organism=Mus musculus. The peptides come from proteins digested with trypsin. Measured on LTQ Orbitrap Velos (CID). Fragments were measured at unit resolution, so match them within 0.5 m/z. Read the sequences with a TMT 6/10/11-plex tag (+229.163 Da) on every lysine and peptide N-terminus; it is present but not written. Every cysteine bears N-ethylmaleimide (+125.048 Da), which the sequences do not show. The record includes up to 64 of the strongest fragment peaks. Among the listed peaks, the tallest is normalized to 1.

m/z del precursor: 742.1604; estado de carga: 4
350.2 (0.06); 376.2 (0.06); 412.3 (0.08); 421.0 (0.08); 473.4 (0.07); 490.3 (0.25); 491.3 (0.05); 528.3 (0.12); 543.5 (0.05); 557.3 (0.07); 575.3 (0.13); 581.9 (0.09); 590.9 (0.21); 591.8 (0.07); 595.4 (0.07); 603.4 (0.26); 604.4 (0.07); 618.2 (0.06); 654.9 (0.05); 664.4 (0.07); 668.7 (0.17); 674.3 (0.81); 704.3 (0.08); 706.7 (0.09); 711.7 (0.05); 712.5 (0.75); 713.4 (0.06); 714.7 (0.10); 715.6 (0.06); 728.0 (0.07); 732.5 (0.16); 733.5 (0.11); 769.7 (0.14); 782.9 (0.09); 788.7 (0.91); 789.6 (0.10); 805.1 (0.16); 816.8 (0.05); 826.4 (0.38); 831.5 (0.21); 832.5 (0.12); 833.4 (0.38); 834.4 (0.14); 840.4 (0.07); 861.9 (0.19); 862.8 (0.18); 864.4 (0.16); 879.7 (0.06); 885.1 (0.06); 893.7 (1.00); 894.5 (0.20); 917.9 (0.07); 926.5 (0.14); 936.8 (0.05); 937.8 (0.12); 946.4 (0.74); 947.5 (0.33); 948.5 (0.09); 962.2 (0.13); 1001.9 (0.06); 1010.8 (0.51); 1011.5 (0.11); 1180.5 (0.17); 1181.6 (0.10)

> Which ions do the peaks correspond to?
376.2 is y1; 490.3 is y2; 491.3 is y2+i; 557.3 is b2; 575.3 is y11³⁺; 590.9 is y8²⁺; 603.4 is y3; 604.4 is y3+i; 674.3 is y14³⁺ or b13³⁺; 704.3 is b3; 712.5 is b14³⁺; 714.7 is b10²⁺; 732.5 is y4; 769.7 is y9²⁺; 788.7 is b16³⁺; 805.1 is y10²⁺; 826.4 is b17³⁺; 831.5 is y5; 832.5 is y5+i; 833.4 is b4; 834.4 is b4+i; 861.9 is y11²⁺; 893.7 is b11²⁺; 926.5 is y12²⁺; 946.4 is b5 or y6; 962.2 is y13²⁺; 1010.8 is y14²⁺ or b13²⁺; 1180.5 is y8; 1181.6 is y8+i

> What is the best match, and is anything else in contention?
CVFELPAENAKPHDVEINK 0.99